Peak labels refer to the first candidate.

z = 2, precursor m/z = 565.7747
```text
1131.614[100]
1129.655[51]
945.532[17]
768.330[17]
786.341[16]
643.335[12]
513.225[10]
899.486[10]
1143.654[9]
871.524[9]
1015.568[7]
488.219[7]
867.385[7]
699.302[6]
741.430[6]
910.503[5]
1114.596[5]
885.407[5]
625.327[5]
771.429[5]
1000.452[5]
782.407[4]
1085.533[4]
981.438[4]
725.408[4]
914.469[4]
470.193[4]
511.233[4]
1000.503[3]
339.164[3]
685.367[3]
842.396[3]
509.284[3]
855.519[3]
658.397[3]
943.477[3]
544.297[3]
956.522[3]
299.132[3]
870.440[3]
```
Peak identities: 643.335 [y7] | 488.219 [b4] | 699.302 [b7 +PGG] | 786.341 [b8 +S] | 885.407 [b9 +V] | 625.327 [y7-H2O] | 339.164 [b3-H2O] | 768.330 [b8-H2O] | 867.385 [b9-H2O] | 981.438 [b10-H2O] | 299.132 [int(PGGS)]
Peptide call: QEVMPGGSVNL (confidence 0.90)
Monoisotopic mass: 1129.5438 Da
Mass error: -7.9 ppm
Source protein: Receptor-type tyrosine-protein phosphatase F (PTPRF, P10586)
Protein positions: 241-251
Residues whose order the peaks leave open: Q1-M4, P5-G7, N10-L11

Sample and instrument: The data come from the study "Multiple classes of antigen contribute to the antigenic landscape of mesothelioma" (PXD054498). The sample derives from Homo sapiens. Sample conditions: material: pleural effusion cells; clinical group: epithelioid malignant pleural mesothelioma; extract: HLA class I peptides (W6/32 immunoprecipitation). Peptides analyzed as is, no protease digest. Acquired on Bruker Daltonics timsTOF series.